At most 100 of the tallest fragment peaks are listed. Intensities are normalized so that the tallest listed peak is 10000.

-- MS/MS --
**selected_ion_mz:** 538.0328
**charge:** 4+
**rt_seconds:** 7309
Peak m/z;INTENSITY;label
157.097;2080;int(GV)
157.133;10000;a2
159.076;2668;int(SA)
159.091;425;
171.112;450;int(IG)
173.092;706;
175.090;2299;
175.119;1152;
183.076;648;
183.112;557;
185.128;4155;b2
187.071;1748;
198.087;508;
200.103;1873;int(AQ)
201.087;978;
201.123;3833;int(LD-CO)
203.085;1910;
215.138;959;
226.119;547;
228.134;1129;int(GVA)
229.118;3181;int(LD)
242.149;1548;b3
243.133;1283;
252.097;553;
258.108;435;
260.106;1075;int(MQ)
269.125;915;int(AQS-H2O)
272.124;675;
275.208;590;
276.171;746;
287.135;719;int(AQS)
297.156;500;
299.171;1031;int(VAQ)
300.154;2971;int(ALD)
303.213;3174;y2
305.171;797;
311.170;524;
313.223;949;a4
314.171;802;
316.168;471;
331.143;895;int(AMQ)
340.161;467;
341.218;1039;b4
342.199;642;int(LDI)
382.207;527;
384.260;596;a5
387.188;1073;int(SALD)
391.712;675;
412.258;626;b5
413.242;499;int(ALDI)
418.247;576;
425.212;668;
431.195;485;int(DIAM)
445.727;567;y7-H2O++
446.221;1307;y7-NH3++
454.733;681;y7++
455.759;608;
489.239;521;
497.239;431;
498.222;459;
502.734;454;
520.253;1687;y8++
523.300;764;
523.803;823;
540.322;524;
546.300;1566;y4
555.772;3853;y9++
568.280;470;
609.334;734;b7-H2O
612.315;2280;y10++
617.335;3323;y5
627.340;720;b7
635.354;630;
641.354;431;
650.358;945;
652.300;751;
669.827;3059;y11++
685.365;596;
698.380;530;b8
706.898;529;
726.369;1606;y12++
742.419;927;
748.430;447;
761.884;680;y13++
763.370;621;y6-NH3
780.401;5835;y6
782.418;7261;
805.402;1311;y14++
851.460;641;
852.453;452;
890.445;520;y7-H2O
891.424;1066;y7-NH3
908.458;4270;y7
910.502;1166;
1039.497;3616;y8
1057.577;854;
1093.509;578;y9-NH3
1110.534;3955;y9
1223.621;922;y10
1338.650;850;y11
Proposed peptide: AIGVAQSALDIAMQYAQDRK 99%
Molecular formula: C92H153N27O30S
Monoisotopic mass: 2148.0997 Da
Matched intensity: 68%
Cleavages seen: 16 of 19
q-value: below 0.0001
Order taken from the database: A1-I2, Q17-D18, R19-K20
Probable second peptide in the scan: MALELFKPFIYSR/3 at m/z 538.96, with 175.119 y1; 203.085 b2; 316.168 b3; 425.212 y3; 685.365 y5; 782.418 y6; 1057.577 y8

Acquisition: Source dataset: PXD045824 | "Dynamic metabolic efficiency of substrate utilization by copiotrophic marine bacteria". Organisms in this study: Alteromonas macleodii and Ruegeria pomeroyi DSS-3. Proteolytic enzyme: trypsin. Measurements were performed with Orbitrap Fusion as the instrument.